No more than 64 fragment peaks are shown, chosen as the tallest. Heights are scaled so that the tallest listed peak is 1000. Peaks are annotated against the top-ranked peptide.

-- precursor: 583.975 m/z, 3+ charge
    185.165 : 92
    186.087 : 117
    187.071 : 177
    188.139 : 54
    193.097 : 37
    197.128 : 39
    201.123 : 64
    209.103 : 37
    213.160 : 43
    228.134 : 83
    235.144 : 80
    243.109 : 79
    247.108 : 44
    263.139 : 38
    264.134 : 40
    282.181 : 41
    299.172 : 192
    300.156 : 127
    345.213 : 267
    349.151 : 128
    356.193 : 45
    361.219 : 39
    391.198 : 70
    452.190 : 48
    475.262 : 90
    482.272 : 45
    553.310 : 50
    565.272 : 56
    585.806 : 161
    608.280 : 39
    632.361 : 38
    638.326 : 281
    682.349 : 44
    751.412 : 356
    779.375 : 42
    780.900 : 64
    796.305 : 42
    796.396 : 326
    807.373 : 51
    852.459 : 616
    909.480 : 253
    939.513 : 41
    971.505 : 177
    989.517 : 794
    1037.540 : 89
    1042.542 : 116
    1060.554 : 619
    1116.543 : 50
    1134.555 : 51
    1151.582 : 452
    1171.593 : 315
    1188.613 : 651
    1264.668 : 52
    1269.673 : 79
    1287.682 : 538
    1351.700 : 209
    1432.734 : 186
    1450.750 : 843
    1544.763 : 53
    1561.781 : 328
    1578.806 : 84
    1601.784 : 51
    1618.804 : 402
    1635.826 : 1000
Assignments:
| m/z | ion |
|---|---|
| 345.213 | y3 +PTK |
| 482.272 | y4 +H |
| 553.310 | y5 +A |
| 682.349 | y6 +E |
| 796.396 | y7 +N |
| 909.480 | y8 +I |
| 1037.540 | y9 +Q |
| 1151.582 | y10 +N |
| 1264.668 | y11 +I |
| 1351.700 | y12 +S |
| 187.071 | b2 +GE |
| 300.156 | b3 +I |
| 779.375 | y7-NH3 |
| 1134.555 | y10-NH3 |
| 356.193 | internal-INQ |
| 452.190 | internal-NEAH |
Interpretation: GEIVSINQINEAHPTK
Estimated confidence: secure
Alternatives: none
Calculated mass: 1748.9057 Da
Bond coverage: 12 of 15
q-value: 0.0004
Species: Saccharomyces cerevisiae
Precursor neutral mass: 1748.903 Da
Cleavage: one end was not made by the enzyme

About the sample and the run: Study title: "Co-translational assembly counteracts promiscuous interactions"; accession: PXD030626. Source organism: Saccharomyces cerevisiae. Recorded for this sample: material: affinity pull-down eluate. Enzymatic digestion was performed using trypsin. Acquired on Orbitrap Fusion Lumos. The peak lists were processed by MaxQuant, which moves fragments of known charge to their 1+ m/z.